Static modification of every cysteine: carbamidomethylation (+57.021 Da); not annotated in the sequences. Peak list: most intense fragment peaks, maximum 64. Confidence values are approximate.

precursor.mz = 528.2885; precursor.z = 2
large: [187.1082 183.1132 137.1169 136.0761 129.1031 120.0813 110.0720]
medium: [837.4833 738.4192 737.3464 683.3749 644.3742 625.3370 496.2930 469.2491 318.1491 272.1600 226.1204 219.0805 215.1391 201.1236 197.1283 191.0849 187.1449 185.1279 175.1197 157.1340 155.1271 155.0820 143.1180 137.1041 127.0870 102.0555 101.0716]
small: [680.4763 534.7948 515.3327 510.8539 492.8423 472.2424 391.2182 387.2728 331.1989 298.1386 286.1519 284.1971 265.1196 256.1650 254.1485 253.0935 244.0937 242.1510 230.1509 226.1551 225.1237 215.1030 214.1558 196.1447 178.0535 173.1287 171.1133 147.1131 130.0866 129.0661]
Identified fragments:
m/z 137.12: y1-H2O
m/z 191.08: a2
m/z 318.15: b3
m/z 102.06: imm E
m/z 219.08: b2
m/z 101.07: imm Q
m/z 738.42: y6
m/z 837.48: y7
m/z 625.34: y5
m/z 155.08: b2-CH4SO
m/z 155.13: y1
m/z 254.15: b3-CH4SO
Top hit: M[Oxidation]AVLNEQVK[Label:13C(6)15N(2)]
Estimated confidence: 45%
Alternatives: another sequence or form (prob. 55%)
Precursor neutral mass: 1054.562 Da

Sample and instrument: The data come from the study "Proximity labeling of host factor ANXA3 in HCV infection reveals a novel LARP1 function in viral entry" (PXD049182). Sample conditions: organism: Homo sapiens; hepatitis C virus; strain: Huh7.5; material: cell lysate streptavidin pull-down; extract: biotinylated proteins, streptavidin enrichment, in-gel trypsin digest. The protease used was trypsin. The instrument was Q Exactive, and the fragmentation method was HCD.